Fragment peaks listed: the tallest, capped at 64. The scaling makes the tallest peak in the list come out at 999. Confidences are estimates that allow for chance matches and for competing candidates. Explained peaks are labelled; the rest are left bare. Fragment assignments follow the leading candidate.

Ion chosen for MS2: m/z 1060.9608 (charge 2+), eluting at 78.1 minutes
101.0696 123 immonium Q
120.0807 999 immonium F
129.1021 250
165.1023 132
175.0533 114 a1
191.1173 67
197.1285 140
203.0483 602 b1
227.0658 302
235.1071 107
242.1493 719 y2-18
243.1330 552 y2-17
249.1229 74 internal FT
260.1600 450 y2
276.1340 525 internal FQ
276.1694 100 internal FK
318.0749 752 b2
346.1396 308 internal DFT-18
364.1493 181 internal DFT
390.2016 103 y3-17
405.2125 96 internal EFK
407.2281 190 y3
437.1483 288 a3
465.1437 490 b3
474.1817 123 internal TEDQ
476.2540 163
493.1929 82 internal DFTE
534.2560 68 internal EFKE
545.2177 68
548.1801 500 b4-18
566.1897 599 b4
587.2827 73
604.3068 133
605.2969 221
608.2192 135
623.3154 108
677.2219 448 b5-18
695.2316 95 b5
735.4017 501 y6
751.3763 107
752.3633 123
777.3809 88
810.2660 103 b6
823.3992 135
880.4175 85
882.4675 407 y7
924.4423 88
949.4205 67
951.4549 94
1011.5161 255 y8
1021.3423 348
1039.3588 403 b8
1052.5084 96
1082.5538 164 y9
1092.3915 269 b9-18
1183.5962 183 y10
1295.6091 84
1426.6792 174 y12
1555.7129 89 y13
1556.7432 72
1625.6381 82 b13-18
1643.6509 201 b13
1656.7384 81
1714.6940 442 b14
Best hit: [+42.0106]-C[+57.0215]DFTEDQTAEFKEAFQL
Estimated probability: 99%
Molecular formula: C93H133N21O34S | Calculated monoisotopic mass: 2119.9045 Da | Error: +1.2 ppm | Intensity explained: 78% | Source protein: Myosin light polypeptide 6 (Myl6, Q60605) | Taxon: Mus musculus | Residues the ladder does not order: K12-E13, Q16-L17

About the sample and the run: Source organism: Mus musculus. Experimental condition: extract: 80% acetonitrile supernatant, HLB solid phase extraction, reduced and alkylated peptides. Which protease was used? None; the peptides were measured undigested. Instrument | Q Exactive.